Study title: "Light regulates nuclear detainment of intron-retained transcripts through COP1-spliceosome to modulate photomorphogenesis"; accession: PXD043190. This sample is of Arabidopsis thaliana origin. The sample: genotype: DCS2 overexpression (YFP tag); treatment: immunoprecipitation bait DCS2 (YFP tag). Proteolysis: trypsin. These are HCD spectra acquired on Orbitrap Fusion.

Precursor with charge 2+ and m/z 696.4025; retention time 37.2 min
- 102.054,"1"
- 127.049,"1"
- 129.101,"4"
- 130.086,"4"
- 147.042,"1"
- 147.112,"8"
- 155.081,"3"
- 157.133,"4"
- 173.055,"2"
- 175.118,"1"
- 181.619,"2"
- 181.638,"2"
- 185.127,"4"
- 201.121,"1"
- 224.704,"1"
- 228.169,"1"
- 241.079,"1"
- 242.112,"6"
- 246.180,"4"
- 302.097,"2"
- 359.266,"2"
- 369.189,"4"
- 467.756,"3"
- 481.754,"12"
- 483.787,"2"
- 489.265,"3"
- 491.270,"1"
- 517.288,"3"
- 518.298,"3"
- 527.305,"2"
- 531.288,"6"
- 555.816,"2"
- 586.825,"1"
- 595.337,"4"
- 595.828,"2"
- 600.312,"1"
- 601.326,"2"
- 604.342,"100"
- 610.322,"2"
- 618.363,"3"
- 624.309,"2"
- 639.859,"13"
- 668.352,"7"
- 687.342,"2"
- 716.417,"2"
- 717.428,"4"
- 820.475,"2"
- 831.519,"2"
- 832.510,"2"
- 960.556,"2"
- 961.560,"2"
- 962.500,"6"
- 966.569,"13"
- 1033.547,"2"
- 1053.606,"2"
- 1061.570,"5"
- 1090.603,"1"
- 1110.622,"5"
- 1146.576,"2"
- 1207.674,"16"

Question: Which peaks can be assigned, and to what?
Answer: 147.112: y1 +K, 246.180: y2 +V, 359.266: y3 +L, 966.569: y8, 483.787: y8++, 1053.606: y9 +S, 527.305: y9++, 1110.622: y10 +G, 555.816: y10++, 1207.674: y11 +P, 604.342: y11++, 639.859: y12++ +A, 185.127: b2 +IA, 1033.547: b10, 129.101: y1-H2O, 130.086: y1-NH3, 228.169: y2-H2O, 518.298: y9-H2O++, 595.337: y11-H2O++, 595.828: y11-NH3++, 157.133: a2, 155.081: internal-PG, 242.112: internal-PGS, 624.309: internal-PGSPER, 102.054: imm E

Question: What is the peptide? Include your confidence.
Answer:
1. IAPGSPERPQLVK [confident, 99%]

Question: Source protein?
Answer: Clathrin heavy chain 1 (CHC1, Q0WNJ6), residues 176 to 188; it is shared, with other genes numbering 2.